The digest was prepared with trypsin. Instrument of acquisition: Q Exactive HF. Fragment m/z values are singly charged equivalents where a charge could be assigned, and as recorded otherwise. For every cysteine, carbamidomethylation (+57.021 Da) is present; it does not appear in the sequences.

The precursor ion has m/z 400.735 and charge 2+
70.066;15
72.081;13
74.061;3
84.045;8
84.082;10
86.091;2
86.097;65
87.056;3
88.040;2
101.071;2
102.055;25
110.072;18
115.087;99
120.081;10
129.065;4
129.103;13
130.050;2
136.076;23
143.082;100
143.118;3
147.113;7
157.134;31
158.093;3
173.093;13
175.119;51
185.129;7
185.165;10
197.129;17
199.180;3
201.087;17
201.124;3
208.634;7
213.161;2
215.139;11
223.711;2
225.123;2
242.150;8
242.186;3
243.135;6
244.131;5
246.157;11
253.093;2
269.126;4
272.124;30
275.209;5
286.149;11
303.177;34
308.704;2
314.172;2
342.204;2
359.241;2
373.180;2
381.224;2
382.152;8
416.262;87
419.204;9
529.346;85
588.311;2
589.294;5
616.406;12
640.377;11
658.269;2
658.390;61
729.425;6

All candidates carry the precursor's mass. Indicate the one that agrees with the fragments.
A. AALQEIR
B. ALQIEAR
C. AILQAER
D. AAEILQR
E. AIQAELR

Option: D; peptide: AAEILQR.

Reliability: 99%
Identified fragments:
  84.045 immonium E-H2O
  86.097 immonium L/I
  101.071 immonium Q
  102.055 immonium E
  115.087 a2
  143.082 b2
  158.093 y1-NH3
  173.093 internal AE-CO
  175.119 y1
  201.087 internal AE
  215.139 internal EI-CO
  225.123 internal EI-H2O
  242.150 internal LQ
  243.135 internal EI
  244.131 a3
  272.124 b3
  286.149 y2-NH3
  303.177 y2
  314.172 internal AEI
  416.262 y3
  529.346 y4
  640.377 y5-H2O
  658.390 y5
  729.425 y6